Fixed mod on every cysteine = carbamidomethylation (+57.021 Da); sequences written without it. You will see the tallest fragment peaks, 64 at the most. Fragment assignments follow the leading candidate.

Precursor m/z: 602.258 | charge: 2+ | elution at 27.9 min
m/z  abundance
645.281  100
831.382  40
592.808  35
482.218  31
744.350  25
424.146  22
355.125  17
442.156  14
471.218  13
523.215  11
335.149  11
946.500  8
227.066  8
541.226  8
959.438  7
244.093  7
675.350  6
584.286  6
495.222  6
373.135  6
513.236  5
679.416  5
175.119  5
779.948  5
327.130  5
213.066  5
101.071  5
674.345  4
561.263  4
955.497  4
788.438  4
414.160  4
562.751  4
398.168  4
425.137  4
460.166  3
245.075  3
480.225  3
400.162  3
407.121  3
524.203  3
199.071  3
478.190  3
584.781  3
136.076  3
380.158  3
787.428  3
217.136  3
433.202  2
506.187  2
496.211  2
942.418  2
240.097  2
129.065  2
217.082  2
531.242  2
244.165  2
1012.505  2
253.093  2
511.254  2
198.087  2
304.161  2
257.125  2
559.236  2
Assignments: 175.119 is y1, 335.149 is y2, 482.218 is y3, 645.281 is y4, 744.350 is y5, 831.382 is y6, 959.438 is y7, 480.225 is y7(2+), 245.075 is b2, 373.135 is b3, 460.166 is b4, 559.236 is b5, 942.418 is y7-NH3, 471.218 is y7-H2O(2+), 227.066 is b2-H2O, 355.125 is b3-H2O, 442.156 is b4-H2O, 541.226 is b5-H2O, 217.082 is a2, 531.242 is a5, 244.093 is internal DQ, 101.071 is imm(Q), 136.076 is imm(Y)
First choice: EDQSVYFCR
ID confidence: confident
Formula: C51H74N14O18S
Monoisotopic mass: 1202.5026 Da
Backbone bonds with an ion: 7 of 8
Neutral mass: 1202.501 Da
Order not shown by the fragments: E1-D2

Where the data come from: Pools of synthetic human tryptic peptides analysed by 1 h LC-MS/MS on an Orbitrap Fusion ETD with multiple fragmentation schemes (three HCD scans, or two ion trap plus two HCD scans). Sample conditions: run type: standard. MS/MS fragmentation: HCD. Sample: chemically synthesised peptides.